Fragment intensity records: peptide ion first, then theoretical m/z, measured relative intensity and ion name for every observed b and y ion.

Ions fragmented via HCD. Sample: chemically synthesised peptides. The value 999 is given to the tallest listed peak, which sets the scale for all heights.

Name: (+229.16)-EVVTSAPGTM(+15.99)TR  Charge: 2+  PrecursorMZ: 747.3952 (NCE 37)
```text
* (175.119,320) [y1]
* (276.167,140) [y2]
* (359.213,999) [b1]
* (423.202,10) [y3]
* (458.281,749) [b2]
* (557.350,549) [b3]
* (658.397,310) [b4]
* (678.324,60) [y6]
* (745.429,490) [b5]
* (749.361,20) [y7]
* (816.466,599) [b6]
* (836.393,40) [y8]
* (913.519,10) [b7]
* (937.441,60) [y9]
* (970.541,60) [b8]
* (1036.509,40) [y10]
* (1071.588,430) [b9]
* (1135.578,30) [y11]
```

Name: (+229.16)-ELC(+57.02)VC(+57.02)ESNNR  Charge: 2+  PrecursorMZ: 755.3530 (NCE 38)
```text
* (175.119,430) [y1]
* (289.162,120) [y2]
* (359.213,999) [b1]
* (403.205,90) [y3]
* (472.297,400) [b2]
* (490.237,529) [y4]
* (619.279,100) [y5]
* (632.328,719) [b3]
* (731.396,480) [b4]
* (779.310,240) [y6]
* (878.378,170) [y7]
* (891.427,220) [b5]
* (1020.469,240) [b6]
* (1038.409,270) [y8]
* (1107.501,70) [b7]
* (1151.493,340) [y9]
* (1221.544,40) [b8]
```

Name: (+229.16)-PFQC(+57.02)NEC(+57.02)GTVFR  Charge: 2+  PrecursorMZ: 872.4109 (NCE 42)
```text
* (175.119,999) [y1]
* (322.187,220) [y2]
* (327.223,70) [b1]
* (421.256,130) [y3]
* (474.291,509) [b2]
* (522.303,50) [y4]
* (579.325,170) [y5]
* (602.350,589) [b3]
* (739.356,270) [y6]
* (762.381,200) [b4]
* (868.398,70) [y7]
* (876.424,180) [b5]
* (982.441,70) [y8]
* (1005.466,190) [b6]
* (1142.472,120) [y9]
* (1165.497,50) [b7]
* (1222.518,80) [b8]
* (1270.530,40) [y10]
* (1323.566,30) [b9]
```

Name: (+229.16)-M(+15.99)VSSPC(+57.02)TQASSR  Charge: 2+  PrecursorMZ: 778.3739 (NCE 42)
```text
* (175.119,849) [y1]
* (262.151,200) [y2]
* (349.183,100) [y3]
* (377.206,410) [b1]
* (420.220,210) [y4]
* (476.274,140) [b2]
* (548.279,160) [y5]
* (563.306,120) [b3]
* (649.326,190) [y6]
* (650.338,300) [b4]
* (906.410,999) [y8]
* (907.422,390) [b6]
* (993.442,549) [y9]
* (1080.474,709) [y10]
* (1179.542,450) [y11]
```

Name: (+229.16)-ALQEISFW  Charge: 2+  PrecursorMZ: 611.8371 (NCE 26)
```text
* (205.097,869) [y1]
* (352.166,410) [y2]
* (414.291,100) [b2]
* (542.350,180) [b3]
* (671.393,599) [b4]
* (784.477,709) [b5]
* (871.509,999) [b6]
* (1018.577,729) [b7]
```

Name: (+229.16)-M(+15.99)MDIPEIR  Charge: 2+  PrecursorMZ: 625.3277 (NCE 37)
```text
* (175.119,380) [y1]
* (288.203,999) [y2]
* (508.246,10) [b2]
* (514.298,140) [y4]
* (623.273,250) [b3]
* (627.382,729) [y5]
* (736.357,140) [b4]
* (742.409,70) [y6]
* (962.452,110) [b6]
* (1075.536,20) [b7]
```

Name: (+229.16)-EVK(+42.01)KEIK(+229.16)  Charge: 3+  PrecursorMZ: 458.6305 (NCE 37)
```text
* (359.213,170) [b1]
* (373.752,40) [y4(2+)]
* (376.276,999) [y1]
* (378.744,60) [b4(2+)]
* (443.266,290) [b5(2+)]
* (458.805,90) [y5(2+)]
* (489.360,500) [y2]
* (499.808,50) [b6(2+)]
* (618.402,460) [y3]
* (628.387,370) [b3]
* (746.497,90) [y4]
* (756.482,40) [b4]
```

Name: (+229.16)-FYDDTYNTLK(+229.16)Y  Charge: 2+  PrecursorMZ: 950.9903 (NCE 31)
```text
* (377.239,519) [b1]
* (539.339,539) [y2]
* (540.302,160) [b2]
* (652.423,190) [y3]
* (655.329,829) [b3]
* (753.471,340) [y4]
* (770.356,999) [b4]
* (860.453,659) [b10(2+)]
* (867.514,300) [y5]
* (871.404,280) [b5]
* (1030.577,180) [y6]
* (1034.467,170) [b6]
* (1131.625,729) [y7]
* (1148.510,300) [b7]
* (1246.652,679) [y8]
* (1249.557,350) [b8]
* (1361.679,250) [y9]
* (1524.742,460) [y10]
```

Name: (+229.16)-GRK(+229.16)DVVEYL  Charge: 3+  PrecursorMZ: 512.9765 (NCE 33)
```text
* (132.102,682) [y1]
* (222.150,50) [b2(2+)]
* (295.165,500) [y2]
* (458.292,632) [b4(2+)]
* (507.827,233) [b5(2+)]
* (557.361,250) [b6(2+)]
* (621.882,999) [b7(2+)]
* (625.869,83) [y8(2+)]
* (703.414,216) [b8(2+)]
```

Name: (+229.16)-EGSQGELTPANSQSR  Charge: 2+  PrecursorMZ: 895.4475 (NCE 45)
```text
* (175.119,579) [y1]
* (262.151,180) [y2]
* (359.213,619) [b1]
* (390.210,110) [y3]
* (416.234,310) [b2]
* (477.242,190) [y4]
* (503.266,380) [b3]
* (591.284,100) [y5]
* (631.325,350) [b4]
* (662.322,60) [y6]
* (688.346,410) [b5]
* (759.374,380) [y7]
* (817.389,999) [b6]
* (860.422,70) [y8]
* (930.473,230) [b7]
* (973.506,110) [y9]
* (1031.521,110) [b8]
* (1102.549,20) [y10]
* (1159.570,60) [y11]
* (1287.629,10) [y12]
* (1374.661,10) [y13]
* (1431.682,50) [y14]
```